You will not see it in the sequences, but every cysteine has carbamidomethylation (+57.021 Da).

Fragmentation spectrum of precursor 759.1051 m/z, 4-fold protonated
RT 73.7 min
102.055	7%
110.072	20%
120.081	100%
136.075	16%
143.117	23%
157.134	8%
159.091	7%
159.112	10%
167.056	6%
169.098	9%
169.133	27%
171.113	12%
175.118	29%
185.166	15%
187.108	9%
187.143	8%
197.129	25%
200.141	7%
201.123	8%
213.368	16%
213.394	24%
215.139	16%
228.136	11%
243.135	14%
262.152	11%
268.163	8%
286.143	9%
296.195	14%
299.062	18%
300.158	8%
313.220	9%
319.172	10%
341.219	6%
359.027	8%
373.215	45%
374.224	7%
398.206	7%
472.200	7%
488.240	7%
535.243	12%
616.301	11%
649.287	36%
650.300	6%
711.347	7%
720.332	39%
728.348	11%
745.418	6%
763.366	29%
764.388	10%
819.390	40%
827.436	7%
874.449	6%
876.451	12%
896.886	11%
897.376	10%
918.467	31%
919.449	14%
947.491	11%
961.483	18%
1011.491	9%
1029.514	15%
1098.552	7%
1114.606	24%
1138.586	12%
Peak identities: 120.081 -> imm. F; 373.215 -> y3; 649.287 -> b5; 175.118 -> y1; 763.366 -> y6; 110.072 -> imm. H; 961.483 -> b8; 136.075 -> imm. Y; 876.451 -> y7; 896.886 -> b15++; 947.491 -> y8; 616.301 -> y5; 102.055 -> imm. E; 488.240 -> y4
Sequences that fit:
1. TRFEDIQAHYDVSDDFFALFQDPTR | probable
Formula: C137H193N35O44; Precursor mass error: -0.9 ppm; Matched intensity: 35%; Backbone bonds with an ion: 10 of 24; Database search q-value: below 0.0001; Protein's organism: Mycobacterium tuberculosis; Precursor neutral mass: 3032.391 Da; Residues whose order the peaks leave open: T1-D5, I6-A8, H9-D15, P23-T24

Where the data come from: The sample originates from Mycobacterium tuberculosis. Cells grown statically in Middlebrook 7H9 with OADC, bead-beating lysis, SDS/DTT, 1D SDS-PAGE, in-gel trypsin digestion (fractionated or total load), C18 cleanup; nano-LC C18 with Q Exactive HF, data-dependent top-25 HCD. The sample: material: cells; medium: Middlebrook 7H9 with OADC; extract: whole-cell lysate, in-gel trypsin digest. Digestion protease: trypsin.